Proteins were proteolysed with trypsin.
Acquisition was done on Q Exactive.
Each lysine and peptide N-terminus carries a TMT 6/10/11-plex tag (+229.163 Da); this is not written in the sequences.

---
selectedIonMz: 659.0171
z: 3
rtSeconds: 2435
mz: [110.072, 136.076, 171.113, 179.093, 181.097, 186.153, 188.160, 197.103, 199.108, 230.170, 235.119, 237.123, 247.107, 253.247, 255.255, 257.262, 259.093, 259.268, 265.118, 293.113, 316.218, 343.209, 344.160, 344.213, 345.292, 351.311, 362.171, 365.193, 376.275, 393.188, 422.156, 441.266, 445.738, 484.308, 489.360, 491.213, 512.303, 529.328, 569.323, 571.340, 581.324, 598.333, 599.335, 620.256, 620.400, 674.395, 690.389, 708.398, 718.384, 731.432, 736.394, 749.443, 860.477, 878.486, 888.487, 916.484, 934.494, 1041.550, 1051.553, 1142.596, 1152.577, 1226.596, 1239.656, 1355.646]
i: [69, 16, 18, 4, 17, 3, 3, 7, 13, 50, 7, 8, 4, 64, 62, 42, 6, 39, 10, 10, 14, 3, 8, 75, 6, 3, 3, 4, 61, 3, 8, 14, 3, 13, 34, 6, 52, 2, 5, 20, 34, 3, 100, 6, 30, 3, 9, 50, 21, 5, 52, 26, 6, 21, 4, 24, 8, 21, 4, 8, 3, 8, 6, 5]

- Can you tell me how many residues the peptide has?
  13 amino acid residues.

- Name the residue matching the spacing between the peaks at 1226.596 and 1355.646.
  Delta = 129.050; match: glutamate (E) (residue mass 129.043).

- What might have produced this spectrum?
  NPASHPTYEEMIK
Chance of being right: 0.99

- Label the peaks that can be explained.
  376.275 is y1; 489.360 is y2; 620.400 is y3; 749.443 is y4; 878.486 is y5; 1041.550 is y6; 1142.596 is y7; 1239.656 is y8; 344.213 is b1; 441.266 is b2; 512.303 is b3; 599.335 is b4; 736.394 is b5; 934.494 is b7; 1226.596 is b9; 1355.646 is b10; 731.432 is y4-H2O; 860.477 is y5-H2O; 581.324 is b4-H2O; 718.384 is b5-H2O; 916.484 is b7-H2O; 316.218 is a1; 484.308 is a3; 571.340 is a4; 708.398 is a5; 171.113 is PT-CO internal; 181.097 is PT-H2O internal; 199.108 is PT internal; 235.119 is HP internal; 237.123 is TY-CO internal; 247.107 is TY-H2O internal; 259.093 is EE internal; 265.118 is TY internal; 293.113 is YE internal; 344.160 is PTY-H2O internal; 362.171 is PTY internal; 393.188 is PASH internal; 422.156 is YEE internal; 491.213 is PTYE internal; 620.256 is PTYEE internal; 110.072 is Imm-H; 136.076 is Imm-Y; 230.170 is intact tag

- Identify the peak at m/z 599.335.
  The identity of the m/z 599.335 peak is b4: the first 4 residues (NPAS), charge 1+.

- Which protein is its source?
  Histone H1 (P08283, Pisum sativum), residues 58 to 70 (not unique: other genes encoding it, 8).